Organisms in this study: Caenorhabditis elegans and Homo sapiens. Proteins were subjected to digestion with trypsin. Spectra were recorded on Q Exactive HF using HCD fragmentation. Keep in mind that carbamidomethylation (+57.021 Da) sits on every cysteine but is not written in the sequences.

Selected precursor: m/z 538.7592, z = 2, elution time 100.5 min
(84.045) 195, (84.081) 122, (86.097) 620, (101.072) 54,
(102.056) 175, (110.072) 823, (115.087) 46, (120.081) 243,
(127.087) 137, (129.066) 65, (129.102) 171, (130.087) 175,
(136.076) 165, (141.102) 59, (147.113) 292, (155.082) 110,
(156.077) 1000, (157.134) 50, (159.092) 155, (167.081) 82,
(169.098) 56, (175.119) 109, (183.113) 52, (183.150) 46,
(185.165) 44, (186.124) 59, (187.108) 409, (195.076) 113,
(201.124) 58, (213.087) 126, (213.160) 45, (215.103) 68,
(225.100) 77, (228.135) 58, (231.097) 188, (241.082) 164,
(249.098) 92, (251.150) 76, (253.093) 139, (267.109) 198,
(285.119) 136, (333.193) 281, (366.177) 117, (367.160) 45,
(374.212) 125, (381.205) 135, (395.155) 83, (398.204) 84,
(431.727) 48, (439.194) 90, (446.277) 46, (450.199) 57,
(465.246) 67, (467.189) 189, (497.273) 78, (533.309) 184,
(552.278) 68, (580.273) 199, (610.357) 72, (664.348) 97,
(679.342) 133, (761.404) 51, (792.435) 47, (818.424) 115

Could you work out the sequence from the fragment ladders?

Precursor m/z = 538.7592, charge = 2+, neutral mass = 1075.504 Da.

The y series goes from the C-terminus, and its starting value is water plus a proton (19.018):
y1 147.113: +128.095 = K
y2 333.193: +186.080 = W
y3 446.277: +113.084 = L/I
y4 533.309: +87.032 = S
y5 664.348: +131.039 = M
y6 761.404: +97.056 = P
y7 818.424: +57.020 = G
Going from the last y ion to the whole peptide (MH+): 258.09 = a mass that would fit E + E

Partial sequence: <258.09>GPMSLWK. Read L as L or I.

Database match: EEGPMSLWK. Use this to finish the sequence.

EE weighs 258.085, for the gap of 258.09.
Its calculated mass is 1075.501 Da, and the precursor gives 1075.504.

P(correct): 0.99
Identified fragments: 86.097: imm. L/I, 147.113: y1, 333.193: y2, 84.045: imm. E-H2O, 231.097: a2, 533.309: y4, 102.056: a1, 130.087: y1-NH3, 129.102: y1-H2O, 241.082: b2-H2O, 159.092: imm. W, 381.205: y6++, 84.081: imm. K-NH3, 818.424: y7, 664.348: y5, 395.155: b4-H2O, 761.404: y6, 446.277: y3